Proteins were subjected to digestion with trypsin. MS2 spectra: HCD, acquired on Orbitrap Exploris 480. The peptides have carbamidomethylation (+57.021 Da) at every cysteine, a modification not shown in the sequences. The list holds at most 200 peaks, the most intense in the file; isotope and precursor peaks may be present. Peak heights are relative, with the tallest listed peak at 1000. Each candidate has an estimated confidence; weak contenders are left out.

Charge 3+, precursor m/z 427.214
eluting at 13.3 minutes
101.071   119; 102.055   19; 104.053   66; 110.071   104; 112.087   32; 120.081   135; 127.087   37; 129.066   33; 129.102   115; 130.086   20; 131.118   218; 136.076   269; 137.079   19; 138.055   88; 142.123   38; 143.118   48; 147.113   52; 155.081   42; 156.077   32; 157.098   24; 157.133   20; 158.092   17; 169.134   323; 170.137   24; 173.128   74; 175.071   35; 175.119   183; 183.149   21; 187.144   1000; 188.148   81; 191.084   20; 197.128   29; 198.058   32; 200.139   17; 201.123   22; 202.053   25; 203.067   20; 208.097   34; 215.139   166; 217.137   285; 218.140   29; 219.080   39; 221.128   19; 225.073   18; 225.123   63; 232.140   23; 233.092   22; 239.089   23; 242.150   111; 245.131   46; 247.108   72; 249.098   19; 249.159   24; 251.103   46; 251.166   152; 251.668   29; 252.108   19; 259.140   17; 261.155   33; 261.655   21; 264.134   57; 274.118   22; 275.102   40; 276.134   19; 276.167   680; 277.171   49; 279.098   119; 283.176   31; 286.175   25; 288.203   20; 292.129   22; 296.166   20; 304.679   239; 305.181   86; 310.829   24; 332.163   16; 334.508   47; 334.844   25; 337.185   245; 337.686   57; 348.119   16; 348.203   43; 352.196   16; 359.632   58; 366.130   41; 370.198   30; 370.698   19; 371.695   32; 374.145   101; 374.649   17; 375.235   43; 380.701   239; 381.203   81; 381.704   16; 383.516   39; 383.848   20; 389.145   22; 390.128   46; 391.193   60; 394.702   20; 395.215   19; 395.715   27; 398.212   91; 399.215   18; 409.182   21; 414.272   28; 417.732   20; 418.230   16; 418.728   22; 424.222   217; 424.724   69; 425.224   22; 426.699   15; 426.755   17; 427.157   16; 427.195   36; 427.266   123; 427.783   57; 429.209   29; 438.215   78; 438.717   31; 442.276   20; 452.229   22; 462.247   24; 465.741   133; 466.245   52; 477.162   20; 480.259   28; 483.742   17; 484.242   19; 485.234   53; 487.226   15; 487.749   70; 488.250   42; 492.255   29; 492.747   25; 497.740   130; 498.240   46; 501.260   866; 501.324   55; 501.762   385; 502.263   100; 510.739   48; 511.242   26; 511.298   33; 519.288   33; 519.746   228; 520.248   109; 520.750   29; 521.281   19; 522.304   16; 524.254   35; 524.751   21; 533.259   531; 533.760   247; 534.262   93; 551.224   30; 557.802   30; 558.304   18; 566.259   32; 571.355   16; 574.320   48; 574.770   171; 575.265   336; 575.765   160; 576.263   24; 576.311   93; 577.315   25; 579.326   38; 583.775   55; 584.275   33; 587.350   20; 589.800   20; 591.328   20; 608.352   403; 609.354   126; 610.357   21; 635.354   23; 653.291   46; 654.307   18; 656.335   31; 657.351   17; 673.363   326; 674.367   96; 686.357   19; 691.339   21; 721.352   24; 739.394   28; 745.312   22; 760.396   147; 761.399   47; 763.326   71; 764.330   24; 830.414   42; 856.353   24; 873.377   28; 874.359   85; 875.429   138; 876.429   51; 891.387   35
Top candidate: IQYDSPGKDTR [99%]
Modifications: none; Molecular formula: C54H86N16O20; Calculated mass: 1278.6204 Da; Share of listed intensity explained: 31%; Order not fixed by the main ion series: none
Fragment assignments:
ion	m/z
y1	175.12
y2	276.17
y3	391.19
y4	519.29
y5	576.31
y6	673.36
y6 2+	337.19
y7	760.40
y7 2+	380.70
y8	875.43
y8 2+	438.22
y9 2+	519.75
y10 2+	583.78
b2	242.15
y1-NH3	158.09
y2-NH3	259.14
y6-NH3	656.34
y7-H2O 2+	371.70
y8-H2O 2+	429.21
y9-H2O 2+	510.74
y10-H2O 2+	574.77
y10-NH3 2+	575.27
b2-NH3	225.12
internal-PGK	283.18
internal-YDS-H2O	348.12
internal-YDS	366.13
imm. Q	101.07
imm. R-NH3	112.09
imm. Y	136.08
imm. Y 13C	137.08
y2 13C	277.17
y6 2+ 13C	337.69
y7 2+ 13C	381.20
y7 2+ 13C2	381.70
y8 2+ 13C	438.72
y9-H2O 2+ 13C	511.24
y9 2+ 13C	520.25
y9 2+ 13C2	520.75
y10-NH3 2+ 13C	575.77
y10-NH3 2+ 13C2	576.26
y5 13C	577.32
y10 2+ 13C	584.28
y6 13C	674.37
y7 13C	761.40
y8 13C	876.43